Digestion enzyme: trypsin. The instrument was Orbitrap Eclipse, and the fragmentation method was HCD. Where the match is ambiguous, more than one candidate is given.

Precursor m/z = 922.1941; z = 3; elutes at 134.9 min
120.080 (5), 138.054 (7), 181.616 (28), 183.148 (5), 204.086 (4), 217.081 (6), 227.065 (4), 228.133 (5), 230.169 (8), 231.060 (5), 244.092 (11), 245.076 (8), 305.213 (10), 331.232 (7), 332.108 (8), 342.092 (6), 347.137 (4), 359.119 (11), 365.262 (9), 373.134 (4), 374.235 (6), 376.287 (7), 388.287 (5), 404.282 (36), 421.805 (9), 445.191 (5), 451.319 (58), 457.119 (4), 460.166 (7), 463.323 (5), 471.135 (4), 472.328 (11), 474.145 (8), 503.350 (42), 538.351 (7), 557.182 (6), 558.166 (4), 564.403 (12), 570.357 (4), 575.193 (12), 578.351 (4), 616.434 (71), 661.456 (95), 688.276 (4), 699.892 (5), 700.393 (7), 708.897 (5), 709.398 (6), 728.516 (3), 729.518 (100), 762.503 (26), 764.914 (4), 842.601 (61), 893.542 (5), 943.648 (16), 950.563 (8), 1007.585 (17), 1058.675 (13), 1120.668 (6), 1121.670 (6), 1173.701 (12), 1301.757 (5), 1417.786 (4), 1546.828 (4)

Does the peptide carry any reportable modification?
Yes, it bears a TMTpro tag on the N-terminus and a TMTpro tag on K20.

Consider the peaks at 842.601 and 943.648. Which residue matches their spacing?
A difference of 101.047 is observed; it matches threonine (T), residue mass 101.048.

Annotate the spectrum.
y1 +K[+304.2071] at 451.319, y2 +L at 564.403, y3 +P at 661.456, y3²⁺ at 331.232, y4 +T at 762.503, y5 +M at 893.542, y6 +G at 950.563, y7 +G at 1007.585, y8 +L at 1120.668, b1 +[+304.2071]-V at 404.282, b2 +V at 503.350, b3 +L at 616.434, b4 +L at 729.518, b5 +L at 842.601, b6 +T at 943.648, b7 +D at 1058.675, b8 +D at 1173.701, b9 +Q at 1301.757, a1 at 376.287, internal-TD at 217.081, internal-DE-H2O at 227.065, internal-LGG at 228.133, internal-DD at 231.060, internal-DQ at 244.092, internal-DE at 245.076, internal-TDD at 332.108, internal-GGMT at 347.137, internal-DDQ at 359.119, internal-QDE at 373.134, internal-LTDD at 445.191, internal-TDDQ at 460.166, internal-DDQD at 474.145, cleaved tag at 305.213, y8+i at 1121.670

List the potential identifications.
  [+304.2071]-VVLLLTDDQDEVLGGMTPLK[+304.2071] 99%

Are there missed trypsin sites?
No site was missed.